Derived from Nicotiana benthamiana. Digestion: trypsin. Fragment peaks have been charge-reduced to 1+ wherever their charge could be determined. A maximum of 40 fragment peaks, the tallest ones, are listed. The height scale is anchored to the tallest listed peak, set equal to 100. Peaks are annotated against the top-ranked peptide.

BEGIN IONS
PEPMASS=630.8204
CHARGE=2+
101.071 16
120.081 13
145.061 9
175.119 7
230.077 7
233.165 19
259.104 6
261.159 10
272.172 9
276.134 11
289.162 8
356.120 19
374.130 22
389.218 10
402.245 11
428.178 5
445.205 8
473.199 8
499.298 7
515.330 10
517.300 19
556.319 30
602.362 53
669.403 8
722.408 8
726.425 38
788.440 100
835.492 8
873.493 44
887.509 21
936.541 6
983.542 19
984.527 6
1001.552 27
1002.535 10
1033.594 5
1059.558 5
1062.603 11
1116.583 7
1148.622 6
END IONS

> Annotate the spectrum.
{"145.06": "b2+", "175.12": "y1+", "230.08": "internal GGD", "259.10": "b4+", "289.16": "y2+", "356.12": "b5-H2O+", "374.13": "b5+", "402.25": "y3+", "445.21": "a6+", "473.20": "b6+", "515.33": "y4+", "602.36": "y5+", "788.44": "y6+", "887.51": "y7+", "984.53": "y8-H2O+", "1002.54": "y8+", "1059.56": "y9+", "1116.58": "y10+"}

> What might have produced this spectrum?
SGGGDVWSLLNR [confident, 99%]

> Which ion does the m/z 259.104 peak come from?
m/z 259.104 represents b4+, namely the first 4 residues (SGGG), charge 1+.

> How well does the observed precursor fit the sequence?
The computed m/z is 630.8202; the error is therefore +0.3 ppm.

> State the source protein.
SUN domain-containing protein 3-like (LOC104247462, A0A1U7YF70, Nicotiana sylvestris), residues 299 to 310; it is shared, with other genes numbering 2.

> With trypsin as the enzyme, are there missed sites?
Zero.